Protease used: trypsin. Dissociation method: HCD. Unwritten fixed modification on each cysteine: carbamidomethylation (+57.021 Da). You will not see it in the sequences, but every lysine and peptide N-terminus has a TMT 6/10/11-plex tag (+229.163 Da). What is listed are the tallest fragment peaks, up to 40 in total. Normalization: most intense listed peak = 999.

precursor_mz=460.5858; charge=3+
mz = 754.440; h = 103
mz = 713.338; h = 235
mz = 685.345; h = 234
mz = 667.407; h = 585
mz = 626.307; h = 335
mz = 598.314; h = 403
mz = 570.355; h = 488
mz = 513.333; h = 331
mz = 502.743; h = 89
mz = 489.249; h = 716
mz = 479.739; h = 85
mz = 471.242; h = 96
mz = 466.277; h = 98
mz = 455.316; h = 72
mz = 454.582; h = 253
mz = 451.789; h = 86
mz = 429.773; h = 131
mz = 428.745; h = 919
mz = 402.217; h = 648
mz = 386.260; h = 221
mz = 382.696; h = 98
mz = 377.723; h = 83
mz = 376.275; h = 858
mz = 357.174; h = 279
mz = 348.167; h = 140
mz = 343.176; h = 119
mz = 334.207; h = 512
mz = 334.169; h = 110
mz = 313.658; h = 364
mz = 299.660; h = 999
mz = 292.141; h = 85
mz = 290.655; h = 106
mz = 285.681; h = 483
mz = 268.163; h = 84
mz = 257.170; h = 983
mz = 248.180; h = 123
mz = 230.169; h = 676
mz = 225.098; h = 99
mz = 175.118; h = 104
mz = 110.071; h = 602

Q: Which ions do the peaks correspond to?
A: {"y1": 376.275, "y2": 513.333, "y2(2+)": 257.170, "y3": 570.355, "y3(2+)": 285.681, "y4": 667.407, "y4(2+)": 334.207, "y5": 754.440, "y5(2+)": 377.723, "b2": 402.217, "b3": 489.249, "b4": 626.307, "b4(2+)": 313.658, "b5": 713.338, "b5(2+)": 357.174, "b8(2+)": 502.743, "b3-H2O": 471.242, "b5-H2O(2+)": 348.167, "a4": 598.314, "a5": 685.345, "p-H2O(3+)": 454.582, "int(SH)": 225.098, "int(PGH)": 292.141, "imm(H)": 110.071, "intact tag": 230.169}

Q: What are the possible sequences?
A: GDSHSPGHK - high

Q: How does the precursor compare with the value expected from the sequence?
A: The computed m/z is 460.5859; the error is therefore -0.2 ppm.

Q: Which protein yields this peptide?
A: Serine/arginine repetitive matrix protein 2 (Srrm2, Q8BTI8, Mus musculus), residues 2677 to 2685.

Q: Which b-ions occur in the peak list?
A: b2, b3, b4, b5 and b8.

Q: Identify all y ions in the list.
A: y1, y2, y3, y4 and y5.